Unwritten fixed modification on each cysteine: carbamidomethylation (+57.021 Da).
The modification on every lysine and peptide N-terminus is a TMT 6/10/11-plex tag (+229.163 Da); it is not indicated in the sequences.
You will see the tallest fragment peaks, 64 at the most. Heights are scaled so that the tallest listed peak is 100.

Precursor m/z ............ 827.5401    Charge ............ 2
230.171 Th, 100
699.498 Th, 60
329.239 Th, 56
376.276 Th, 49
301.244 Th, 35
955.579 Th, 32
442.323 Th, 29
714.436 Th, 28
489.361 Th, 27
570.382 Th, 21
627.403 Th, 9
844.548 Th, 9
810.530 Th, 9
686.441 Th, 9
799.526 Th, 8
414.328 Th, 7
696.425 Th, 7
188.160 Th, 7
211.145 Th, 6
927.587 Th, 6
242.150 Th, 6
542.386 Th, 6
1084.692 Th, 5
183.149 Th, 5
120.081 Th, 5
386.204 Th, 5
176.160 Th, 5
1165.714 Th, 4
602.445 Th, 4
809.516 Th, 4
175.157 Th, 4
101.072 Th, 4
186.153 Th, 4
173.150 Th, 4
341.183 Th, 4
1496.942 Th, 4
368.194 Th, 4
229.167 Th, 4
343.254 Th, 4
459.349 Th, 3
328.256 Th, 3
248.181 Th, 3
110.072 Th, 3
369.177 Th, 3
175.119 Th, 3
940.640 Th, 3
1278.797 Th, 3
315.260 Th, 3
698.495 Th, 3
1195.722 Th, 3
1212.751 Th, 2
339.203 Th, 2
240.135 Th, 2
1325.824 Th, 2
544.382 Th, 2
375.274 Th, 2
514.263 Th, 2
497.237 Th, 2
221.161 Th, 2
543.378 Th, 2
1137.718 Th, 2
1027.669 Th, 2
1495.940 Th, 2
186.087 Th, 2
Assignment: VIQGSLQPIIK - 99%
PTMs: only the fixed ones
Molecular formula: C71[13C]8H138N16[15N]2O19
Theoretical neutral mass: 1653.0595 Da
Precursor mass error: +3.7 ppm
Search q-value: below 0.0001
Species: Mus musculus
Neutral mass: 1653.066 Da
Order not fixed by the main ion series: L6-Q7
What each peak is: 376.276 is y1 +K | 489.361 is y2 +I | 602.445 is y3 +I | 699.498 is y4 +P | 940.640 is y6 +LQ | 1027.669 is y7 +S | 1084.692 is y8 +G | 1212.751 is y9 +Q | 329.239 is b1 +V | 442.323 is b2 +I | 570.382 is b3 +Q | 627.403 is b4 +G | 714.436 is b5 +S | 955.579 is b7 +LQ | 1165.714 is b9 +PI | 1278.797 is b10 +I | 810.530 is y5-NH3 | 1195.722 is y9-NH3 | 696.425 is b5-H2O | 809.516 is b6-H2O | 301.244 is a1 | 414.328 is a2 | 542.386 is a3 | 686.441 is a5 | 927.587 is a7 | 1137.718 is a9 | 183.149 is int. PI-CO | 186.087 is int. QG | 211.145 is int. PI | 242.150 is int. IQ | 339.203 is int. LQP | 386.204 is int. IQGS | 101.072 is immonium Q | 230.171 is tag ion

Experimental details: The biological material was derived from Mus musculus. Sample details: material: skeletal muscle. Peptides were produced with trypsin as the protease. Source instrument: Q Exactive HF.